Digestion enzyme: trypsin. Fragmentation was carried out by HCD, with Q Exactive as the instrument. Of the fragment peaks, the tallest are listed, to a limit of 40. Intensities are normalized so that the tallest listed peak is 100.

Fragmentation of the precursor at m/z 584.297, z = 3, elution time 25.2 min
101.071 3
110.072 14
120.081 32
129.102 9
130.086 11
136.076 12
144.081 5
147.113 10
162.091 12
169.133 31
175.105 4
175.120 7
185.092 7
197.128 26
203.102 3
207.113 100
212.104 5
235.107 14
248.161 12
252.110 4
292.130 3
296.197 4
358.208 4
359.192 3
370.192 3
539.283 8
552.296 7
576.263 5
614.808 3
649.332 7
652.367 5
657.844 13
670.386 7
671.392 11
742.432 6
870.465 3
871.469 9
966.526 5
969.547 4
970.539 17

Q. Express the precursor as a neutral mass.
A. With 1.00728 as the proton mass, (m/z − 1.00728) × 3 = 1749.869 Da.

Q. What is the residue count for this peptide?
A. Its length is 15 residues.

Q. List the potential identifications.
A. SFTTPNHNSLIYQTK
Confidence in the match: confident
Competing matches: n/a

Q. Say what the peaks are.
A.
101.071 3 imm Q
110.072 14 imm H
120.081 32 imm F
129.102 9 y1-18
130.086 11 y1-17
136.076 12 imm Y
144.081 5 ?
147.113 10 y1
162.091 12 ?
169.133 31 ?
175.105 4 ?
175.120 7 ?
185.092 7 TT-18 internal
197.128 26 ?
203.102 3 TT internal
207.113 100 a2
212.104 5 PN internal
235.107 14 b2
248.161 12 y2
252.110 4 NH internal
292.130 3 YQ internal
296.197 4 ?
358.208 4 y3-18
359.192 3 y3-17
370.192 3 ?
539.283 8 y4
552.296 7 y9(2+)
576.263 5 ?
614.808 3 ?
649.332 7 y11-17(2+)
652.367 5 y5
657.844 13 y11(2+)
670.386 7 ?
671.392 11 ?
742.432 6 ?
870.465 3 ?
871.469 9 ?
966.526 5 y8
969.547 4 ?
970.539 17 ?

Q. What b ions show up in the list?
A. b2.

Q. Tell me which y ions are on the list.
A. y1, y2, y4, y5, y8, y9 and y11.

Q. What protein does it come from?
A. Galectin-3-binding protein (LG3BP, B5X3W8), residues 484 to 498.

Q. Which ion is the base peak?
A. The ion at m/z 207.113 is a2, corresponding to the first 2 residues (SF), charge 1+, minus CO.